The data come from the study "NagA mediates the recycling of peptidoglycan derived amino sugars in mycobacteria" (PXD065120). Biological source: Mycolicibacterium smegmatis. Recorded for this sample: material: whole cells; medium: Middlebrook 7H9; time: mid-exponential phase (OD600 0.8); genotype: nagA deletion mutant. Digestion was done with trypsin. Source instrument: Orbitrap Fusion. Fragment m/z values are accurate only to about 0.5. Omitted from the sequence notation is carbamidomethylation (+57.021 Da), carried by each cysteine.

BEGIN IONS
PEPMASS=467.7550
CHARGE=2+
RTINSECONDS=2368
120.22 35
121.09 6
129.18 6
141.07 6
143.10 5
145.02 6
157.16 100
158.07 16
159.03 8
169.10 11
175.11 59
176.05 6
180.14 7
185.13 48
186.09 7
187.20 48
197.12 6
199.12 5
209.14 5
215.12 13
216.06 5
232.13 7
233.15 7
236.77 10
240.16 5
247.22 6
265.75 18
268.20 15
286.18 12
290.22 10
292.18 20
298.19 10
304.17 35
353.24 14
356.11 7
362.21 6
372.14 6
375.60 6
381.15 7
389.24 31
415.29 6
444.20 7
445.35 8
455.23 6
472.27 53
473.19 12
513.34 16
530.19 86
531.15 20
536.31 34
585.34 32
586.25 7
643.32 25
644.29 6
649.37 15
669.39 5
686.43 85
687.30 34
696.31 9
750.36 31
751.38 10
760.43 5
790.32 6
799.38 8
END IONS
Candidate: ALTLM(ox)VDR, 99%
Modifications: oxidation on M5
Chemical formula: C39H71N11O13S
Calculated mass: 933.4954 Da
Explained intensity: 32%
Cleavages seen: 6 of 7
Ions assigned:
* 157.16 = a2
* 175.11 = y1
* 185.13 = b2
* 268.20 = b3-H2O
* 286.18 = b3
* 290.22 = y2
* 372.14 = y3-NH3
* 389.24 = y3
* 536.31 = y4
* 649.37 = y5
* 750.36 = y6
* 751.38 = y6 13C
* 760.43 = b7